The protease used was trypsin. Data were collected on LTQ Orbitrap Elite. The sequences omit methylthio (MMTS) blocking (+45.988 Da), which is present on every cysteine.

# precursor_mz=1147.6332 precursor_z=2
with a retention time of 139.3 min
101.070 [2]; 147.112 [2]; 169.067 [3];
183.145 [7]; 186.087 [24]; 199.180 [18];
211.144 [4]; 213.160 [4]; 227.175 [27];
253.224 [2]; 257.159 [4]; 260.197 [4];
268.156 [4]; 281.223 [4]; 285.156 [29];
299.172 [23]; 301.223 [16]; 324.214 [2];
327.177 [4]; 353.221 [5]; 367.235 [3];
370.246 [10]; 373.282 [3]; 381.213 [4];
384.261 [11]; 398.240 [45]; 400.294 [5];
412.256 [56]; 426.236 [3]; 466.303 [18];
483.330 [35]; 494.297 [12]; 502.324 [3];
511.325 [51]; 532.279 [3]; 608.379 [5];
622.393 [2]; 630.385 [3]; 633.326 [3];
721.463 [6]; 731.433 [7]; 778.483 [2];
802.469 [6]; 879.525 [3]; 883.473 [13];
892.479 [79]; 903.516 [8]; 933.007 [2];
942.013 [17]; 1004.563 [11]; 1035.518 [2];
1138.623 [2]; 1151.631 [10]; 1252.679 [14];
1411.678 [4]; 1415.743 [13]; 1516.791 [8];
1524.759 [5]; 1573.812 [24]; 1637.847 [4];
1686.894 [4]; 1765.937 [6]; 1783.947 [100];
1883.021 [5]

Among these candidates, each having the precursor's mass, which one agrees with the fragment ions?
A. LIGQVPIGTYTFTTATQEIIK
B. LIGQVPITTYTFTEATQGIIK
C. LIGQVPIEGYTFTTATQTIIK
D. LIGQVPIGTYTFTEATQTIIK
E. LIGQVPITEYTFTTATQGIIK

A fits best.

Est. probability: 99%
Fragment matches: y1 147.11 | y2 260.20 | y3 373.28 | y4 502.32 | y5 630.39 | y6 731.43 | y7 802.47 | y8 903.52 | y9 1004.56 | y10 1151.63 | y11 1252.68 | y12 1415.74 | y13 1516.79 | y14 1573.81 | y15 1686.89 | y16 1783.95 | y16 2+ 892.48 | y17 1883.02 | y17 2+ 942.01 | b2 227.18 | b4 412.26 | b5 511.33 | b6 608.38 | b7 721.46 | b8 778.48 | b9 879.53 | y16-H2O 1765.94 | y16-H2O 2+ 883.47 | y17-H2O 2+ 933.01 | b5-NH3 494.30 | a2 199.18 | a4 384.26 | a5 483.33 | precursor-H2O 2+ 1138.62 | int(GQ) 186.09 | int(PI) 211.14 | int(GQV) 285.16 | int(IGQ) 299.17 | int(VPIG) 367.24 | int(IGQV) 398.24 | int(PIGTY) 532.28 | int(PIGTYT) 633.33 | Q immonium 101.07